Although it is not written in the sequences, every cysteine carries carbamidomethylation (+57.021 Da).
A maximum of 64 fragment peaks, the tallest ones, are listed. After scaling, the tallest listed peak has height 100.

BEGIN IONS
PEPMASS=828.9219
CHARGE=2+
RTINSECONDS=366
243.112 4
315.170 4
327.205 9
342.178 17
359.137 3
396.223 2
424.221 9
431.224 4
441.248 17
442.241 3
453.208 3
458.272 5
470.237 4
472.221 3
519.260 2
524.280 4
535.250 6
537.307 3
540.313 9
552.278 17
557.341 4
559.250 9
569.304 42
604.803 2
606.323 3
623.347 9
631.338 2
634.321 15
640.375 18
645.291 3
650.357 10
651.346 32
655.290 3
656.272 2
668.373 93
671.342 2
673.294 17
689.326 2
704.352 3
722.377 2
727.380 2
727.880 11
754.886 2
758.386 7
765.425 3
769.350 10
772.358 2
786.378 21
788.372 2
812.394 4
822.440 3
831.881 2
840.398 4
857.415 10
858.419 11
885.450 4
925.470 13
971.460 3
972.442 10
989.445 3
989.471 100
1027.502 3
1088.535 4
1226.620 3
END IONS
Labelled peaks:
b3: 327.21
int(QVN): 342.18
int(PGGM(ox)): 359.14
b4-NH3: 424.22
y4: 431.22
b4: 441.25
int(QVNQ): 470.24
int(PGGM(ox)I): 472.22
b5-NH3: 552.28
int(PGGM(ox)IS): 559.25
b5: 569.30
y6: 631.34
a6: 640.38
b6-H2O: 650.36
b6-NH3: 651.35
b6: 668.37
b7: 765.43
b8: 822.44
y10-CH4SO: 925.47
y10-H2O: 971.46
y10-NH3: 972.44
y10: 989.47
y11: 1088.54
b12: 1226.62
Best match: VQVNQVPGGM(ox)ISNLAN
Match confidence: confident, 98%
Mods: oxidation on M10; Elemental formula: C69H117N21O24S; Calculated mass: 1655.8301 Da; Precursor mass error: -0.5 ppm; Share of listed intensity explained: 67%; Backbone bonds with an ion: 8 of 15; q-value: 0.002; Observed mass: 1655.829 Da; Order taken from the database: V1-V3, G9-M10, I11-S12, N13-N16

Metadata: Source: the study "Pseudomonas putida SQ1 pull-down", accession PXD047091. Sample source (organism): Pseudomonas putida. Conditions of this sample: strain: SQ1; material: cell lysate; medium: sulfoquinovose; extract: streptavidin pull-down, on-bead digest. Proteolysis: trypsin. Instrument of acquisition: Bruker Daltonics timsTOF series.